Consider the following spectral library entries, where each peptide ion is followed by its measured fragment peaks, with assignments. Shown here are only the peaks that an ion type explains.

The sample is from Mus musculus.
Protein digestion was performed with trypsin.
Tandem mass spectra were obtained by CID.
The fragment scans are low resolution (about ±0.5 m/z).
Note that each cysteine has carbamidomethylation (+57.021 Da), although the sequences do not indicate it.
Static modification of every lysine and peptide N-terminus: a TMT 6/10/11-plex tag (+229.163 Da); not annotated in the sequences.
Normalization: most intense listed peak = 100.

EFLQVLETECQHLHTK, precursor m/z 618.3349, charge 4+
376.30 | 9.3 (y(1)); 461.63 | 10.9 (y(9)+++); 477.36 | 6.7 (y(2)); 506.28 | 20.5 (b(2))
507.47 | 6.0 (b(2) 13C); 542.43 | 38.5 (y(11)+++); 575.50 | 15.1 (y(12)+++); 586.25 | 10.1 (b(8)-H2O++)
641.57 | 32.4 (y(8)++); 692.08 | 100.0 (y(9)++); 747.33 | 94.3 (b(4)); 748.39 | 24.5 (b(4) 13C)
756.78 | 78.3 (y(10)++); 804.00 | 18.3 (b(11)++ or y(11)-H2O++); 813.23 | 69.9 (y(11)++); 846.30 | 48.8 (b(5))
847.34 | 25.0 (b(5) 13C); 862.59 | 25.4 (y(12)++)
Certainty: very strong

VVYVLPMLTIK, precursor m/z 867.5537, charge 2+
301.35 | 10.9 (a(1)); 329.19 | 22.3 (b(1)); 376.25 | 21.4 (y(1)); 428.17 | 21.3 (b(2))
489.21 | 11.9 (y(2)); 590.28 | 16.9 (y(3)); 591.21 | 48.6 (b(3)); 592.22 | 17.7 (b(3) 13C)
690.26 | 50.8 (b(4)); 703.34 | 8.6 (y(4)); 803.38 | 100.0 (b(5)); 931.34 | 82.2 (y(6))
1031.54 | 7.2 (b(7)); 1044.31 | 18.5 (y(7)); 1143.69 | 7.4 (y(8)); 1144.72 | 47.4 (b(8))
1306.53 | 11.2 (y(9)); 1405.72 | 6.9 (y(10))
Certainty: very strong

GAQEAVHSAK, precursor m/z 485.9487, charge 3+
336.24 | 33.4 (y(4)++); 343.72 | 4.2 (b(5)++); 376.28 | 8.3 (y(1)); 385.89 | 2.7 (y(5)++)
421.25 | 10.3 (y(6)++); 447.40 | 27.1 (y(2)); 461.74 | 35.5 (b(7)++); 479.89 | 100.0 (parent-H2O+++)
505.28 | 20.1 (b(8)++); 534.23 | 35.7 (y(3)); 535.25 | 6.8 (y(3) 13C); 615.20 | 9.9 (b(4))
671.16 | 8.4 (y(4)); 672.14 | 2.5 (y(4) 13C); 686.16 | 13.4 (b(5)); 687.24 | 2.5 (b(5) 13C)
785.16 | 31.9 (b(6)); 786.17 | 8.7 (b(6) 13C)
Certainty: very strong

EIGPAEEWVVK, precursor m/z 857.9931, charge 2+
331.15 | 12.1 (a(1)); 359.13 | 48.0 (b(1)); 376.17 | 45.6 (y(1)); 444.23 | 12.1 (a(2))
472.12 | 43.9 (b(2)); 473.15 | 5.8 (b(2) 13C); 475.13 | 43.0 (y(2)); 529.30 | 41.5 (b(3))
574.24 | 22.4 (y(3)); 697.17 | 11.2 (b(5)); 760.21 | 39.7 (y(4)); 761.20 | 6.4 (y(4) 13C)
826.20 | 33.0 (b(6)); 848.57 | 21.0 (parent-H2O++); 889.37 | 31.1 (y(5)); 955.17 | 39.7 (b(7))
956.31 | 9.5 (b(7) 13C); 1018.41 | 13.9 (y(6)); 1141.35 | 21.1 (b(8)); 1142.34 | 9.8 (b(8) 13C)
1186.38 | 44.4 (y(8)); 1187.39 | 12.1 (y(8) 13C); 1240.40 | 41.2 (b(9)); 1241.37 | 9.4 (b(9) 13C)
1243.62 | 100.0 (y(9)); 1339.51 | 50.4 (b(10)); 1340.63 | 8.5 (b(10) 13C); 1356.50 | 41.4 (y(10))
1357.44 | 16.6 (y(10) 13C)
Certainty: very strong